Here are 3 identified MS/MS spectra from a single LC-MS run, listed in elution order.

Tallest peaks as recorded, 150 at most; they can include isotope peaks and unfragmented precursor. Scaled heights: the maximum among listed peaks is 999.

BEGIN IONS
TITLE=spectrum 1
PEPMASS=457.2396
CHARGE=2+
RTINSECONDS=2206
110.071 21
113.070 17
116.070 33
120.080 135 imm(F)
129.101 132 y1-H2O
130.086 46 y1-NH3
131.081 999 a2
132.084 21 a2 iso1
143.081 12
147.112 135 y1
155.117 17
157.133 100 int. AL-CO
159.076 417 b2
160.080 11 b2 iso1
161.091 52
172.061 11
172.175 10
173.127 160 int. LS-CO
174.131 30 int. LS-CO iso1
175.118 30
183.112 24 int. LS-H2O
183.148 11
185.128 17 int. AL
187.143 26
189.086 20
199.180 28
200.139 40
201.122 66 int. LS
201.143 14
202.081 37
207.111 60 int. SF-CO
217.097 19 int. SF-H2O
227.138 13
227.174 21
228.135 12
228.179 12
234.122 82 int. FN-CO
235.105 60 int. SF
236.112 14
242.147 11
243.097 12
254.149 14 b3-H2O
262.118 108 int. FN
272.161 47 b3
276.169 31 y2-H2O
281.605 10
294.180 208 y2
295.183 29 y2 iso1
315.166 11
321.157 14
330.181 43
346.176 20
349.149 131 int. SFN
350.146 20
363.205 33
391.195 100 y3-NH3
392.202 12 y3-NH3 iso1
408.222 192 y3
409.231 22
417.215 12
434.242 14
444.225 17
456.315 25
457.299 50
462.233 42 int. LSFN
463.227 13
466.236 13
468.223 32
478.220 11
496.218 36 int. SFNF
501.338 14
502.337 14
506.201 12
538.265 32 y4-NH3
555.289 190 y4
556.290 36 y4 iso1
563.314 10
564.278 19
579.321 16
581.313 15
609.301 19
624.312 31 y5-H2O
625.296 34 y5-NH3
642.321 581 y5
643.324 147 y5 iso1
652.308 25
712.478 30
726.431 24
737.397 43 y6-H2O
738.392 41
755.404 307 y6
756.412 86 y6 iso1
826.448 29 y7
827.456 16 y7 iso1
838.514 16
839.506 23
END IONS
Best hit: SALSFNFK (confidence 99%)
Mods: none; Mass error: -6.4 ppm; Bond coverage: 7 of 7; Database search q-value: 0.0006

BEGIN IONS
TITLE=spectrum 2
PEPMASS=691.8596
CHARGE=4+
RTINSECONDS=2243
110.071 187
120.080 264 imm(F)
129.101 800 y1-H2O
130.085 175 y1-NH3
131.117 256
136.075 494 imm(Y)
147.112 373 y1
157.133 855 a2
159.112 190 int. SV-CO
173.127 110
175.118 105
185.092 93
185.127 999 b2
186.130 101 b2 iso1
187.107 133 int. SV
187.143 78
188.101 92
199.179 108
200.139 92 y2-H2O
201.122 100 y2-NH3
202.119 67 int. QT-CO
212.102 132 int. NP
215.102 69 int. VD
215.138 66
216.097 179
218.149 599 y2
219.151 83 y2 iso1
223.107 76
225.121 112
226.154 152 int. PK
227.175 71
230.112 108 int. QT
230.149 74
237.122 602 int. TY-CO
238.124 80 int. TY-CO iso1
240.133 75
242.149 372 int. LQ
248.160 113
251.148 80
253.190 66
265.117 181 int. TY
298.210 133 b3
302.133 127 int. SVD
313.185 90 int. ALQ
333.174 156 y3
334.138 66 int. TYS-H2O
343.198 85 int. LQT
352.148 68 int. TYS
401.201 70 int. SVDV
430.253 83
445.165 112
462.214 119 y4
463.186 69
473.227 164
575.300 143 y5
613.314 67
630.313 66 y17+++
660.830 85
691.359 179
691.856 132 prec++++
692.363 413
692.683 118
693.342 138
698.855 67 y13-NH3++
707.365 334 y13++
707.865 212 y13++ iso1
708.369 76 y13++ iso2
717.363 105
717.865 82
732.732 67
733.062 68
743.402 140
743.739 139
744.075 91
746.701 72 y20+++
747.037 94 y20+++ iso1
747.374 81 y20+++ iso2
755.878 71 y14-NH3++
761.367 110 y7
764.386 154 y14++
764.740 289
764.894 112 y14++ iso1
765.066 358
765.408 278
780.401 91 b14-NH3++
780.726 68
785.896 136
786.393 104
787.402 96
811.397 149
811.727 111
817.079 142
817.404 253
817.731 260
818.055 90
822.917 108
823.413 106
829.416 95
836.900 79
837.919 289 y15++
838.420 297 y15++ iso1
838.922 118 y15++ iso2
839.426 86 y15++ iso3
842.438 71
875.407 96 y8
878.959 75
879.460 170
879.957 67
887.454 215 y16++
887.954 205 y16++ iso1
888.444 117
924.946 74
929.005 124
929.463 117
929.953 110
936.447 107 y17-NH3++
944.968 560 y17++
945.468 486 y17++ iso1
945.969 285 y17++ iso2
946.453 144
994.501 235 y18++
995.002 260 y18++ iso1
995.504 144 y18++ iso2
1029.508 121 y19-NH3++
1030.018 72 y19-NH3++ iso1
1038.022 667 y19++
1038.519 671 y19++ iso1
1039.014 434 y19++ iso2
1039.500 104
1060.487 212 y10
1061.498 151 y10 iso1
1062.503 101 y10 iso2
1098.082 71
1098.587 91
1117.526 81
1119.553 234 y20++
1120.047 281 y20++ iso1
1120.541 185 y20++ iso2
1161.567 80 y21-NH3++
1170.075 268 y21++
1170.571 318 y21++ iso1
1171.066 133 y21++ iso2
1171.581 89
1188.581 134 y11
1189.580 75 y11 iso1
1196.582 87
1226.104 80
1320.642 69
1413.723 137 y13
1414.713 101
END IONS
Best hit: IALQTYSVDVFNPKKNANGEIEDAK (confidence 90%)
Mods: none; Mass error: +0.5 ppm; Bond coverage: 20 of 24; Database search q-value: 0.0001

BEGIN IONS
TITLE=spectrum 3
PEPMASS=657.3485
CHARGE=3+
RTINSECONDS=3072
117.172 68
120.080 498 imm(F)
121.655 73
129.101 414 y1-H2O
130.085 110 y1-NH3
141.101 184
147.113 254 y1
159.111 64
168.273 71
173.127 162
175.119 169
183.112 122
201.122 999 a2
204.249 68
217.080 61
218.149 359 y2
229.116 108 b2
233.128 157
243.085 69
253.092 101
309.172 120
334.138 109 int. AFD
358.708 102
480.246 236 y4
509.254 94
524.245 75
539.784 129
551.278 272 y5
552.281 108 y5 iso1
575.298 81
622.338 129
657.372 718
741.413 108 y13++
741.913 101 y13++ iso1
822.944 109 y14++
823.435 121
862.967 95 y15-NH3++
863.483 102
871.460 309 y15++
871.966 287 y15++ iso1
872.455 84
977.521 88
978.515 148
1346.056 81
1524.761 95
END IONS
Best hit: DLPYSRIVFNTLAFDAK (confidence 90%)
Mods: none; Mass error: -3.7 ppm; Bond coverage: 7 of 16; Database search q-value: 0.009

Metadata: The proteins had been digested by trypsin. Spectra were acquired by HCD fragmentation; the instrument was Orbitrap Exploris 480.